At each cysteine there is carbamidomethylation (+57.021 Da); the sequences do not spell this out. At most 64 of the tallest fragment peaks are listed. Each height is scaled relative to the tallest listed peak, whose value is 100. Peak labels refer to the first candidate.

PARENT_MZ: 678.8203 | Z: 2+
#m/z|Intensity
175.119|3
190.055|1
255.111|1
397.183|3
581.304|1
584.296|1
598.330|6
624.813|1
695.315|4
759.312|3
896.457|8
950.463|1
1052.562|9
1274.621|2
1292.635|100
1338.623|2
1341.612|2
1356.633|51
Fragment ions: 175.119 (y1); 190.055 (b1); 397.183 (b3-CH4SO); 581.304 (y5-NH3); 584.296 (y10²⁺); 598.330 (y5); 695.315 (b6-CH4SO); 759.312 (b6); 896.457 (y8); 1052.562 (y9); 1356.633 (precursor)
First choice: [Acetyl]-M[Oxidation]DRPSNPPTQR
P(correct): 0.99
Alternatives: -
Calculated monoisotopic mass: 1355.6252 Da
Precursor mass error: +0.6 ppm
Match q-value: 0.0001
Measured neutral mass: 1355.626 Da

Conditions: Material from Verticillium dahliae JR2 was analysed. Conditions of this sample: strain: JR2; material: mycelium; medium: potato dextrose medium; time: 72 h growth; extract: GFP-Trap affinity pull-down. Protease used: trypsin. Acquisition was done on Q Exactive HF. Charge deconvolution was applied to those fragments whose charge was readable.